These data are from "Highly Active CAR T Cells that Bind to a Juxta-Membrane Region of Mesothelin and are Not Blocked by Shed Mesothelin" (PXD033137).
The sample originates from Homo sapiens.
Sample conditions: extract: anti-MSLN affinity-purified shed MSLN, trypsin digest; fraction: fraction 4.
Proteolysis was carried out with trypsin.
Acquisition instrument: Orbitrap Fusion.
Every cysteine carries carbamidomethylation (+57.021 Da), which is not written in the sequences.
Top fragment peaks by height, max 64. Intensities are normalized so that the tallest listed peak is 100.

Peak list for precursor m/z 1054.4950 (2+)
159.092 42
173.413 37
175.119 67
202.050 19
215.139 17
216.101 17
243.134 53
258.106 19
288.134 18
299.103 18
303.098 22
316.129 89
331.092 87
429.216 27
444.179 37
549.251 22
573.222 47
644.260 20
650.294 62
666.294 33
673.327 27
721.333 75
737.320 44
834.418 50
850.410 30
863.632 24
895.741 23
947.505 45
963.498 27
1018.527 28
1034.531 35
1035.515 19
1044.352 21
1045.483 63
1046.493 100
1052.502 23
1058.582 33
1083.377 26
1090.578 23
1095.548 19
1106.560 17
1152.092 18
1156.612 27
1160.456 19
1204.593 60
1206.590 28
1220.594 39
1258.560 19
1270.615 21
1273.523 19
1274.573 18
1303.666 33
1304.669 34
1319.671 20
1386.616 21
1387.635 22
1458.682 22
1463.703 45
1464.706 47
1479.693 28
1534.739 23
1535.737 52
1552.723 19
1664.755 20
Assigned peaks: 159.092 [immonium W]; 175.119 [y1]; 258.106 [internal DAA]; 288.134 [a2]; 316.129 [b2]; 429.216 [b3]; 666.294 [y5]; 673.327 [y6-64]; 737.320 [y6]; 850.410 [y7]; 963.498 [y8]; 1034.531 [y9]; 1045.483 [precursor-18(2+)]; 1220.594 [y11]; 1258.560 [b11]; 1319.671 [y12]; 1479.693 [y13]
What it could be:
  WELEACVDAALLATQM(+15.99)DR | 98%
PTMs: oxidation on M16
Calculated monoisotopic mass: 2106.9714 Da
Precursor error: +1.9 ppm
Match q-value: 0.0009
From protein: Mesothelin (MSLN, Q13421)
Location: 321-338
Protein's organism: Homo sapiens
Measured neutral mass: 2106.975 Da
Residues whose order the peaks leave open: W1-E2, E4-A5, D8-A9, T14-D17